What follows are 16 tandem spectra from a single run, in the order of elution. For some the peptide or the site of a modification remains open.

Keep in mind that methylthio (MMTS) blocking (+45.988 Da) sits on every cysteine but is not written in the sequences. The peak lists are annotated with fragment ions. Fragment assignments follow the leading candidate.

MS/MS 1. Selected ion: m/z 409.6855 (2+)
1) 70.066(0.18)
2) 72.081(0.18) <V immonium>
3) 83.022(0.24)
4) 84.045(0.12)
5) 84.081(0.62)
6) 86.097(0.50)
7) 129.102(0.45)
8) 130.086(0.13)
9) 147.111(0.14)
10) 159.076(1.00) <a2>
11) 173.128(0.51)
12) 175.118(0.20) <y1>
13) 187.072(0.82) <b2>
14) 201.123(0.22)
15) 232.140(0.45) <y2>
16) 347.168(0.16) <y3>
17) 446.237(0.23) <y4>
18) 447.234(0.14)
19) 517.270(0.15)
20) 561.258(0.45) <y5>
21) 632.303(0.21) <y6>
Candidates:
1. DAADVN[+0.9840]GR - 0.99
Modified residues: deamidation on N6
Neutral mass: 817.356 Da
Stretches of unproven order: D1-A2

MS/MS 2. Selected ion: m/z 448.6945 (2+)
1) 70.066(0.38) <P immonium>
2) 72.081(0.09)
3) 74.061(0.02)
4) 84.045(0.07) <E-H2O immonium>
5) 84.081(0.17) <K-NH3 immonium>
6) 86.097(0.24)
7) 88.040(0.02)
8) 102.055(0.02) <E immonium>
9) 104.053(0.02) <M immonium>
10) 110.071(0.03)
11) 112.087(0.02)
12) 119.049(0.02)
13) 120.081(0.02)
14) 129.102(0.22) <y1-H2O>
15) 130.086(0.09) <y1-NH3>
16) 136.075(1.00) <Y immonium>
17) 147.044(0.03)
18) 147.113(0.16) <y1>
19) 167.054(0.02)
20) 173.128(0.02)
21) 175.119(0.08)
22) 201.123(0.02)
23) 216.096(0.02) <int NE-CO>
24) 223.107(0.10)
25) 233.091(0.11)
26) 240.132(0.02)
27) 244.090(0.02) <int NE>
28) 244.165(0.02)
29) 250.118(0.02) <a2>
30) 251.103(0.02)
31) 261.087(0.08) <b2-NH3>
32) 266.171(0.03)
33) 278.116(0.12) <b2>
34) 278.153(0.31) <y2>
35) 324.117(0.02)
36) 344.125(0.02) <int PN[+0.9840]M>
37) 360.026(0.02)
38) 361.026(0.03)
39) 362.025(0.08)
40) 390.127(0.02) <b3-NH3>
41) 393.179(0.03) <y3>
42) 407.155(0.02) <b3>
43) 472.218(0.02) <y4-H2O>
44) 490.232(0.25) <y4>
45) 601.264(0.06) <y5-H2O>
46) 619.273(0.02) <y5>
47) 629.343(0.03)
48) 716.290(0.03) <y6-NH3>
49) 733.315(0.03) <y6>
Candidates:
1. YNEPN[+0.9840]MK - 0.99
Modified residues: deamidation on N5
Neutral mass: 895.374 Da
Stretches of unproven order: none

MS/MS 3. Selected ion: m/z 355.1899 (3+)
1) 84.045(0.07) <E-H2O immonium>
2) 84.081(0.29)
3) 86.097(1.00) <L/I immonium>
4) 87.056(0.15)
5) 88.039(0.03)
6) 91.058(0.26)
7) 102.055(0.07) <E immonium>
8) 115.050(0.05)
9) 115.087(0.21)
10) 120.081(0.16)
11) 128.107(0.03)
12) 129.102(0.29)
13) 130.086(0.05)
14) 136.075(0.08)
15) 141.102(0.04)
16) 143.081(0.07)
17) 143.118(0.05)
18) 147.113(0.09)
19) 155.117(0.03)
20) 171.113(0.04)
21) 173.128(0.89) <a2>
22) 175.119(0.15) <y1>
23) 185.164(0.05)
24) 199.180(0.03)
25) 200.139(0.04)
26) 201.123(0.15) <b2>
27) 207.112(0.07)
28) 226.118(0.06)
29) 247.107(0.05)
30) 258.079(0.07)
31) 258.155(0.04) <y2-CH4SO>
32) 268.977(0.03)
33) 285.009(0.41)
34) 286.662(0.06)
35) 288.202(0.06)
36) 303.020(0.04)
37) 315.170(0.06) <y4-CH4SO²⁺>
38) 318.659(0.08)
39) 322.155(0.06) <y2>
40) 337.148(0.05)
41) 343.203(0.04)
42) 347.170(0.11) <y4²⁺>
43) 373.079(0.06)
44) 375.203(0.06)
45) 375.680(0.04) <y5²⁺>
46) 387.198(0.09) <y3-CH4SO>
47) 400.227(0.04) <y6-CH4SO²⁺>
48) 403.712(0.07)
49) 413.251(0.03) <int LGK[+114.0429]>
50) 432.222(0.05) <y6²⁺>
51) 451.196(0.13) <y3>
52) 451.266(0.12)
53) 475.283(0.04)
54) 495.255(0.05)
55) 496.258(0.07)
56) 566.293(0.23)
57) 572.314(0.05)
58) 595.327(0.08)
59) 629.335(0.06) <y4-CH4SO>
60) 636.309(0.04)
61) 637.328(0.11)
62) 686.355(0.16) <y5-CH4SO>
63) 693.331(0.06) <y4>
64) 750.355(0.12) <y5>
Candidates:
1. SLLGK[+114.0429]EM[+15.9949]R - 0.75
Neutral mass: 1062.548 Da

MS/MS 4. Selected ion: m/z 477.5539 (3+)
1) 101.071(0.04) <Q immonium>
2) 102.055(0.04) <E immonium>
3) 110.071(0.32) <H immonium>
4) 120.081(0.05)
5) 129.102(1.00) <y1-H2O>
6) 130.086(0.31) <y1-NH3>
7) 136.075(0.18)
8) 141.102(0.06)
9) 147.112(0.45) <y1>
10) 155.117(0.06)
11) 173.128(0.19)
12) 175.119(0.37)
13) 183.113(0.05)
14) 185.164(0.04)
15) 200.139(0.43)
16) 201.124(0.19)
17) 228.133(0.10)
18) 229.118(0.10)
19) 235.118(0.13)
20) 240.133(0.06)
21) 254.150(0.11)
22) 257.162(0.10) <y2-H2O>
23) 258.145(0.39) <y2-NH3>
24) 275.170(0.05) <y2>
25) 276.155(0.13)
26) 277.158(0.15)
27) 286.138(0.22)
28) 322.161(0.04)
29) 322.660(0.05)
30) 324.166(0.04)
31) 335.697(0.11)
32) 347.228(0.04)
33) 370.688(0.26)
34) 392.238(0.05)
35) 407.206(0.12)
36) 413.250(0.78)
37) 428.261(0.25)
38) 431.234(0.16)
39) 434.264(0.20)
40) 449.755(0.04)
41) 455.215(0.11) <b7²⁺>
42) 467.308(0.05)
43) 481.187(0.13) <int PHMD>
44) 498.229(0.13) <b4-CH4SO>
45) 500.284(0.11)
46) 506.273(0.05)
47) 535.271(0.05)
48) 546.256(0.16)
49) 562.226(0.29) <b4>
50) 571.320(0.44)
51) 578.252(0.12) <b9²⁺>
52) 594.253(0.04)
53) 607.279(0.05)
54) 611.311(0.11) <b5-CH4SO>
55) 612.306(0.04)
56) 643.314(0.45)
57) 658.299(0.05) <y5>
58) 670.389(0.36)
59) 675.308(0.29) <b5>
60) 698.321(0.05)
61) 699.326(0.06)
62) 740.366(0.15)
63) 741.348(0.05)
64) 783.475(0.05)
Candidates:
1. M[+15.9949]REEIPHMDQK via the M+1 peak - 0.85
Modified residues: oxidation on M1
Neutral mass: 1429.640 Da (M+1 peak)
Stretches of unproven order: M1-E4, M8-D9

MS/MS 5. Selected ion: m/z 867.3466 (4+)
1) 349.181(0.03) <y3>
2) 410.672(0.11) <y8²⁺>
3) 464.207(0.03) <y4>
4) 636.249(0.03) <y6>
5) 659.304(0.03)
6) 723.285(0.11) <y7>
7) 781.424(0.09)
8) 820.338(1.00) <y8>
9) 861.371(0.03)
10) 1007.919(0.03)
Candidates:
1. HVDELDHDEATEEHENN[+0.9840]DSDNSLPSGDDSSR - 0.20
2. HVDELDHDEATEEHEN[+0.9840]NDSDNSLPSGDDSSR - 0.20
3. HVDELDHDEATEEHENNDSDN[+0.9840]SLPSGDDSSR - 0.20
Neutral mass: 3465.357 Da

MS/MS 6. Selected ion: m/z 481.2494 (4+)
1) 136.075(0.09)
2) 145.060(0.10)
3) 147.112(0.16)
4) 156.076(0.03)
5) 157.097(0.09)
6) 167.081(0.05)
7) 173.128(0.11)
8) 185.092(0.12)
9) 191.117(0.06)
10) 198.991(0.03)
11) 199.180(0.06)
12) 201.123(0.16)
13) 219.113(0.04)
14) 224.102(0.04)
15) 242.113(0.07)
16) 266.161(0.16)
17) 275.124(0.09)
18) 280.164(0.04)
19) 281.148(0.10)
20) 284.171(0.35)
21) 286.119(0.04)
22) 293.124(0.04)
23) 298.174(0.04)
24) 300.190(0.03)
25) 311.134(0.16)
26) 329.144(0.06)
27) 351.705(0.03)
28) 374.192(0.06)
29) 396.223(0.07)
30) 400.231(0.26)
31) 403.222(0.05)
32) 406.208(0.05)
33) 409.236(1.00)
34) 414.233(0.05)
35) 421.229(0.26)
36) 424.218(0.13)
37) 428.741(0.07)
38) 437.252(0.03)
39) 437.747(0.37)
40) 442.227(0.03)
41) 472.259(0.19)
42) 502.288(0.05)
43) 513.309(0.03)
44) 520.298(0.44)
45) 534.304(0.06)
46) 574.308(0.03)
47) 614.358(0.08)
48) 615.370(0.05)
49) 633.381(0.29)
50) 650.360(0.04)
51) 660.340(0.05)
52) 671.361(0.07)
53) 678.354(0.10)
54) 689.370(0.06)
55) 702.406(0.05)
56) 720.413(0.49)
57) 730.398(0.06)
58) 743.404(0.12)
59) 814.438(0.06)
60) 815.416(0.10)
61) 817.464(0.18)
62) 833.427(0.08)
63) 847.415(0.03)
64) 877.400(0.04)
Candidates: no peptide assigned
Neutral mass: 1920.968 Da

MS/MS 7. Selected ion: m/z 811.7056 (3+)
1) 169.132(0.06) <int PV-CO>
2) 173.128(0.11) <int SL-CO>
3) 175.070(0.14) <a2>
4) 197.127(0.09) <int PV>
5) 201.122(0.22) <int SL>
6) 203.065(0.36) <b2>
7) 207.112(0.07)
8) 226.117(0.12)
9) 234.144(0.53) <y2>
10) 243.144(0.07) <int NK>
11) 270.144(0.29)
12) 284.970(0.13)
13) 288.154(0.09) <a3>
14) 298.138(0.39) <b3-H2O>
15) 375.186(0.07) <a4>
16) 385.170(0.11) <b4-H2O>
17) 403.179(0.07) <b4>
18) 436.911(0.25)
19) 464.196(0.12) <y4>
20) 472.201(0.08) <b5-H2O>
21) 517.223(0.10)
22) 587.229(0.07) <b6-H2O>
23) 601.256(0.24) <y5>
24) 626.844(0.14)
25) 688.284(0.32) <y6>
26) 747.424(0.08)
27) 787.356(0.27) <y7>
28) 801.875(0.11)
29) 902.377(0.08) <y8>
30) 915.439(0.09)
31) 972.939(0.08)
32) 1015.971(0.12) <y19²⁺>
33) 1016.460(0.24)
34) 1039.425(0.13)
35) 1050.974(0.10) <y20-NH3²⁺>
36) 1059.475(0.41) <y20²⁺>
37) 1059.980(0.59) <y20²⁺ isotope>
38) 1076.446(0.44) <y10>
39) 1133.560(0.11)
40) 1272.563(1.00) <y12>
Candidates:
1. N[+0.9840]SLSSDNLSNKPVSSDVSHDDSK - 0.98
Modified residues: deamidation on N1
Neutral mass: 2432.095 Da
Stretches of unproven order: N1-S2, S5-K11, P12-V13, S22-K23

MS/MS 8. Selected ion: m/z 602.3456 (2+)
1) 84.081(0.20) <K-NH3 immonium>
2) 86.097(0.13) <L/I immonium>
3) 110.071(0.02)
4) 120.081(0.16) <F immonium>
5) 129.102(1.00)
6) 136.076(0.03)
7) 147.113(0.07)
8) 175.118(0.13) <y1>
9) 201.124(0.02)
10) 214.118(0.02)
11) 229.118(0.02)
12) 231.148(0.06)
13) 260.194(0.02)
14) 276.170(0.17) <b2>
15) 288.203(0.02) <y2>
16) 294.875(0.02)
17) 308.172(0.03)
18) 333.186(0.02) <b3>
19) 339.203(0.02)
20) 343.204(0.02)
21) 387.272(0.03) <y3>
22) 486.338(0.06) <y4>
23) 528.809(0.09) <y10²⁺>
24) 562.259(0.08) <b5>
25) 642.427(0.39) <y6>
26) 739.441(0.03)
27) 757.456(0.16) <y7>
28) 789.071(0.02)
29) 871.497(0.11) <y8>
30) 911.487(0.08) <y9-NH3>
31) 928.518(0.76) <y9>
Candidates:
1. FKGNN[+0.9840]GVVVLR - 0.99
Modified residues: deamidation on N5
Neutral mass: 1202.677 Da
Stretches of unproven order: G6-V7

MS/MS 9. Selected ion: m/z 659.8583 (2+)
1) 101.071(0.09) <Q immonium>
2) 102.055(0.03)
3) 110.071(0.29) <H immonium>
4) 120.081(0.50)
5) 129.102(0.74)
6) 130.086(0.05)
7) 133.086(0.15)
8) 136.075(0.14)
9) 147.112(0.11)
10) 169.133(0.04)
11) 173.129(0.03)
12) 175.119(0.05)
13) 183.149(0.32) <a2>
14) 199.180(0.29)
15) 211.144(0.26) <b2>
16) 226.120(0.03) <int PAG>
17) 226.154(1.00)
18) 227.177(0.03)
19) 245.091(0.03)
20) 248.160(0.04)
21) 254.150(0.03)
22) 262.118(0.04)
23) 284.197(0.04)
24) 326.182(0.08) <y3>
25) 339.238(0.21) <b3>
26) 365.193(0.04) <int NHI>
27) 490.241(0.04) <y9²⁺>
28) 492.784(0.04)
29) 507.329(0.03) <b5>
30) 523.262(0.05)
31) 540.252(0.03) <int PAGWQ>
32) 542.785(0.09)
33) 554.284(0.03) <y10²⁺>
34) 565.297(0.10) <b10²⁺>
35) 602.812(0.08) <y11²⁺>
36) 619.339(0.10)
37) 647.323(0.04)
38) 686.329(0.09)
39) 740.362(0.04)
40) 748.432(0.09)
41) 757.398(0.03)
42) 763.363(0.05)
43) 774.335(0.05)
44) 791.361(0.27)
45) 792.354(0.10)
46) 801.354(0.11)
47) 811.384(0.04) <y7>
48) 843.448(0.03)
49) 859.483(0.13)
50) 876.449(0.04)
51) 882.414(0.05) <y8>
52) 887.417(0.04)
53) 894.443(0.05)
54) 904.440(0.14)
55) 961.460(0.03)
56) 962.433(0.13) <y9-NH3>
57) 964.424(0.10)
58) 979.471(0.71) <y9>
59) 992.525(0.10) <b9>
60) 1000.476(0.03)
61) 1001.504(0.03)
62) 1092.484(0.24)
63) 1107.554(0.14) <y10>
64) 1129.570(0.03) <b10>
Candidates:
1. LPKPAGWQNHIG via the M+1 peak - 0.99
Modified residues: none
Neutral mass: 1317.702 Da (M+1 peak)
Stretches of unproven order: G6-N9, I11-G12

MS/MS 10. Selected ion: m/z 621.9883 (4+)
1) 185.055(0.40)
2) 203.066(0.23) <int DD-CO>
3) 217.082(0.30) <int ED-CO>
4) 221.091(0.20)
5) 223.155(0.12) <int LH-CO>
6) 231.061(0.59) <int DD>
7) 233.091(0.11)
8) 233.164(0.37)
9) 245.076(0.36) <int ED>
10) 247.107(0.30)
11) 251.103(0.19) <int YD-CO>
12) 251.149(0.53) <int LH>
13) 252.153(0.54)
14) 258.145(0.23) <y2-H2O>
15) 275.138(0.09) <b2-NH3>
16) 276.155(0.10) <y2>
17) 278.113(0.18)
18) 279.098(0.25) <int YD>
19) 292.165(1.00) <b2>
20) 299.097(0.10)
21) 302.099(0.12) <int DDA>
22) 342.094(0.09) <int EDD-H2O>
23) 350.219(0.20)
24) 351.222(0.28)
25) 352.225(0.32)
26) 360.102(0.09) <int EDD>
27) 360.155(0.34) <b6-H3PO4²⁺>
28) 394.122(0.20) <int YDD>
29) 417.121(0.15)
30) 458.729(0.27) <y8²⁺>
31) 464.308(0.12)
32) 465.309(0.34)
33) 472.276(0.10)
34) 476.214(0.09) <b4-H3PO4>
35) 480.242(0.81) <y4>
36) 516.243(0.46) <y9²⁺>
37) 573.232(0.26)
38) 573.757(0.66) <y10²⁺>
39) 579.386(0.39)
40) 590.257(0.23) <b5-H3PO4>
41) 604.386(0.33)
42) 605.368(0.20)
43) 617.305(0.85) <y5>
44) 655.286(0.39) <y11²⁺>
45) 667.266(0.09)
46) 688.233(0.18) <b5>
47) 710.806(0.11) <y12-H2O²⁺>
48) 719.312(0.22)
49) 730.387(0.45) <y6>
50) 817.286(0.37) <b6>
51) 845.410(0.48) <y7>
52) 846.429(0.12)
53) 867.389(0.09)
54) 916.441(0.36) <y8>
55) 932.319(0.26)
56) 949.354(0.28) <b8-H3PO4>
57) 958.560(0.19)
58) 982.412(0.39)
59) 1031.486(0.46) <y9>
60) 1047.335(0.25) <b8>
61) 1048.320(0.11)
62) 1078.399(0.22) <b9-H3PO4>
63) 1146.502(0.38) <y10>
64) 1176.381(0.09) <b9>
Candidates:
1. KYS[+79.9663]DNEDDEYDDADLHGFEK - 0.98
Modified residues: phosphorylation on S3
Neutral mass: 2483.924 Da
Stretches of unproven order: K1-Y2, S3-N5, G17-F18, E19-K20

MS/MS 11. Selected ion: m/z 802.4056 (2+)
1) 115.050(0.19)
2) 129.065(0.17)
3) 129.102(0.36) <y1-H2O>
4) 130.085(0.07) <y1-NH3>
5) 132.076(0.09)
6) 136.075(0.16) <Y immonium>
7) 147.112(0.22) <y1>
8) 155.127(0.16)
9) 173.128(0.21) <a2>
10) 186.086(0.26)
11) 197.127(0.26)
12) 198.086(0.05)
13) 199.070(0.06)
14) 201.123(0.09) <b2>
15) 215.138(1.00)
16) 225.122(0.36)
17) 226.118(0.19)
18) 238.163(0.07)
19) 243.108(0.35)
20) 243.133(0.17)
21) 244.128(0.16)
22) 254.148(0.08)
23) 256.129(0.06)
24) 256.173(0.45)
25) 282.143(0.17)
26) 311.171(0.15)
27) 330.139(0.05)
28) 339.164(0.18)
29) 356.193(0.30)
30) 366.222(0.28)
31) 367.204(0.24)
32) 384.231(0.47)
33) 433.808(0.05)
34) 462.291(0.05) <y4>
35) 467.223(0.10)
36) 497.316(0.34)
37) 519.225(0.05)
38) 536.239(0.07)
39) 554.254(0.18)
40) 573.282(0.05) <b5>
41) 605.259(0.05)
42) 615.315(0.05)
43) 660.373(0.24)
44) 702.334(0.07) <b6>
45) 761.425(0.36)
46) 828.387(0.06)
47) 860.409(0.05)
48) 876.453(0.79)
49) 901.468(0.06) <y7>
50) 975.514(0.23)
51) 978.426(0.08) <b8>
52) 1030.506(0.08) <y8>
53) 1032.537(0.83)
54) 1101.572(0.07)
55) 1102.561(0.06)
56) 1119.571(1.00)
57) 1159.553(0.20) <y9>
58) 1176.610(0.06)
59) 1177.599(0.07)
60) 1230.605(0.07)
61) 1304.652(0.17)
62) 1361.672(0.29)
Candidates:
1. SLDKEEFEYTTIK via the M+1 peak - 0.85
Modified residues: none
Neutral mass: 1602.797 Da (M+1 peak)
Stretches of unproven order: S1-L2, D3-K4, F7-E8, T10-I12

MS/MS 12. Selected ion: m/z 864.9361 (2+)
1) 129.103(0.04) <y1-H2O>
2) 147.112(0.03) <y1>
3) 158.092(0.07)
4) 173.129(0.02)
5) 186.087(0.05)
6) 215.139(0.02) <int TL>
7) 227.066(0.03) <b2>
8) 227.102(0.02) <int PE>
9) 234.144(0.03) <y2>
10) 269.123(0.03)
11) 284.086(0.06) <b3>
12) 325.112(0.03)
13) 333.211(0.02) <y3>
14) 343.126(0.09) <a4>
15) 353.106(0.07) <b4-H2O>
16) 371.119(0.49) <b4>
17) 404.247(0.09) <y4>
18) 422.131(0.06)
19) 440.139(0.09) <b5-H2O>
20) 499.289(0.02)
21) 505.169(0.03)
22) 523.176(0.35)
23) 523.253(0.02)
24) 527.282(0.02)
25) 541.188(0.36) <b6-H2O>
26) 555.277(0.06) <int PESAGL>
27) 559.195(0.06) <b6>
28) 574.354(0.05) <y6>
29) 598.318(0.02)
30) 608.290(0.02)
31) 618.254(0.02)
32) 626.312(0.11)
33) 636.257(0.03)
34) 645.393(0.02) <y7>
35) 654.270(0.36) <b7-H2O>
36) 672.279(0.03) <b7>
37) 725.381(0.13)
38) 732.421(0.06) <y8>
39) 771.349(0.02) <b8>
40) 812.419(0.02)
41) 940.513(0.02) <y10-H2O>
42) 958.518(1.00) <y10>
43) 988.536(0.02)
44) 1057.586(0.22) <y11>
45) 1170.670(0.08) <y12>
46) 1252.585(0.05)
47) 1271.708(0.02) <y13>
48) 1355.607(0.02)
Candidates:
1. EN[-17.0265]GSSTLVPESAGLAVSK - 0.70
Neutral mass: 1727.858 Da

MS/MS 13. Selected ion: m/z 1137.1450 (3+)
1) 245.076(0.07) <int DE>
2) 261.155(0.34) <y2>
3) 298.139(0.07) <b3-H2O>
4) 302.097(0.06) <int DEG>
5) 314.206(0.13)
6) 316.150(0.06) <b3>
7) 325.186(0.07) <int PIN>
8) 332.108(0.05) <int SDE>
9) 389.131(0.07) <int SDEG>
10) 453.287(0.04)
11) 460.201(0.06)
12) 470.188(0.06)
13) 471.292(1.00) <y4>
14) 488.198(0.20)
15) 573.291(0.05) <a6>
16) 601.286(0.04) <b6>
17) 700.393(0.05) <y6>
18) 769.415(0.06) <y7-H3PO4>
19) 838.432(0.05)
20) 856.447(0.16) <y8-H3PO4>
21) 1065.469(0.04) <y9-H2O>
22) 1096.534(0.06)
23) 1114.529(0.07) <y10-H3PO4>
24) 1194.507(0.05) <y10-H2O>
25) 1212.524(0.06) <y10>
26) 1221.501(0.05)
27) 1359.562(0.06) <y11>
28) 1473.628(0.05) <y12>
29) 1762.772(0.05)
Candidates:
1. ISDEGVAEDEFDKDGDVDNFEESS[+79.9663]TQPINK - 0.65
2. ISDEGVAEDEFDKDGDVDNFEES[+79.9663]STQPINK - 0.15
Neutral mass: 3408.413 Da

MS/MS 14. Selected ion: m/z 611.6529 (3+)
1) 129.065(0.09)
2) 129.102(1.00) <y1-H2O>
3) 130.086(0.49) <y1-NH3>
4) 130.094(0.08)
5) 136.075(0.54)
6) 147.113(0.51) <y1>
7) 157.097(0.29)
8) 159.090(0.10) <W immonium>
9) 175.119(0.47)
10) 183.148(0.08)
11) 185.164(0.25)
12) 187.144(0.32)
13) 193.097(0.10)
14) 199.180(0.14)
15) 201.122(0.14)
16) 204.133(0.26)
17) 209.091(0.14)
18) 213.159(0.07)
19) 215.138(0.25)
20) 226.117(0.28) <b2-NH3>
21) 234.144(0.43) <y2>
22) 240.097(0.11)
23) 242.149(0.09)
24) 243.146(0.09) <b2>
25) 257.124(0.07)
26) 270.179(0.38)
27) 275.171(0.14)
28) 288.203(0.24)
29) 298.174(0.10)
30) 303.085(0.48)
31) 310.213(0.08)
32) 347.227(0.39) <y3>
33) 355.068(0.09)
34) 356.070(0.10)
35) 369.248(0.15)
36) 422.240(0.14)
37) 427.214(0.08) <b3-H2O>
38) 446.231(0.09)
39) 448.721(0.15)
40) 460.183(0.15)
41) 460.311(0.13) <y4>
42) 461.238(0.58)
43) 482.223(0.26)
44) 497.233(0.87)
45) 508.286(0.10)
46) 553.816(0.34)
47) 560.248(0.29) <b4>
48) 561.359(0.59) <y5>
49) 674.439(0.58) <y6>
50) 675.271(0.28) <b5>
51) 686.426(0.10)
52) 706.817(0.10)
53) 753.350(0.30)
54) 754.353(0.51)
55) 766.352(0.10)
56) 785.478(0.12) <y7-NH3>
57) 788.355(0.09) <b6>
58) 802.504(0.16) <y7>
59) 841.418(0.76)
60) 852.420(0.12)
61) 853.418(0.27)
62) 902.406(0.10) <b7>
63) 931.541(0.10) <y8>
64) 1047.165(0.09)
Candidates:
1. NKW[+15.9949]DDLNEQLTLLSK - 0.75
Neutral mass: 1831.937 Da

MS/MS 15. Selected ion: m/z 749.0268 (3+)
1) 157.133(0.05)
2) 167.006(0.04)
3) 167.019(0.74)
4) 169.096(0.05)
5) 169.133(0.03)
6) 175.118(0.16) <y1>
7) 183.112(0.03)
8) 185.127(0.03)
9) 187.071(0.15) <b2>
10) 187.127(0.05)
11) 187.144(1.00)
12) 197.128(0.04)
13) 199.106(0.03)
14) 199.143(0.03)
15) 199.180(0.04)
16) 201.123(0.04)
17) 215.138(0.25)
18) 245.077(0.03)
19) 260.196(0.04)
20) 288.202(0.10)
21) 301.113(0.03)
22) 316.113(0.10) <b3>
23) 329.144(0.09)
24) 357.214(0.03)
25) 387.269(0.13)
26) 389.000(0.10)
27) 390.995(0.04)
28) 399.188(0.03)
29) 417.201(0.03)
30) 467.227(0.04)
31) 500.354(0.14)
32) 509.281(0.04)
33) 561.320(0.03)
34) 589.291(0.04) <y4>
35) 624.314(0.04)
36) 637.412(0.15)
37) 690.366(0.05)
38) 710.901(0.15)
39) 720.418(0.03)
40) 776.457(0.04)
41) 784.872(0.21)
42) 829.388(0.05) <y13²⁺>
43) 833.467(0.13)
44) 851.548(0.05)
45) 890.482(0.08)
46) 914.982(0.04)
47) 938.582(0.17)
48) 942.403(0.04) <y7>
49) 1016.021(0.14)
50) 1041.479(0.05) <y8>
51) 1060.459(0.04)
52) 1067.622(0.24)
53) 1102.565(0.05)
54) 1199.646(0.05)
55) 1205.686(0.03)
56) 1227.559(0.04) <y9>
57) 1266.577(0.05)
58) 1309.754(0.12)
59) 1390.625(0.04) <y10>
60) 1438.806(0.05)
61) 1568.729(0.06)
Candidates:
1. ADELGTPAVYWVTDHYNHR via the M+1 peak - 0.90
Modified residues: none
Neutral mass: 2244.059 Da (M+1 peak)
Stretches of unproven order: A1-D2, L4-T6, P7-V9, T13-H15, Y16-H18

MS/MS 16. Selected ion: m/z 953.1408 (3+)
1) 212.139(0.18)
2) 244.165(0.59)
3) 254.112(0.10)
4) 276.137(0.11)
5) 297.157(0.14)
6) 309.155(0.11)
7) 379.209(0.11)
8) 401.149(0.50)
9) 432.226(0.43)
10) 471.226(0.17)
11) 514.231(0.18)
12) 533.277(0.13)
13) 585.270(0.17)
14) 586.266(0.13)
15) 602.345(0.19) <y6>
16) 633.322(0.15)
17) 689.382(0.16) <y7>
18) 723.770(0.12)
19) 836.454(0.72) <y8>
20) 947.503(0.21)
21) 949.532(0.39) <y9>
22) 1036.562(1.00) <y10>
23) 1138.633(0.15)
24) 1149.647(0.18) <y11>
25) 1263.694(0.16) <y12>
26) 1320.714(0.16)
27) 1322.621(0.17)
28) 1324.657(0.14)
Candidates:
1. SVDDYTSIEQSPSIANISIFSPASSLK via the M+1 peak - 0.80
2. SVDDYTSIEQ[+0.9840]SPSIANISIFSPASSLK - 0.10
Neutral mass: 2856.401 Da (M+1 peak)

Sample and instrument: The sample was obtained from Saccharomyces cerevisiae. Experimental condition: material: whole cell lysate, affinity pulldown eluate; medium: YPD; time: mid-exponential phase. Protein digestion was performed with trypsin. These spectra were measured on Q Exactive.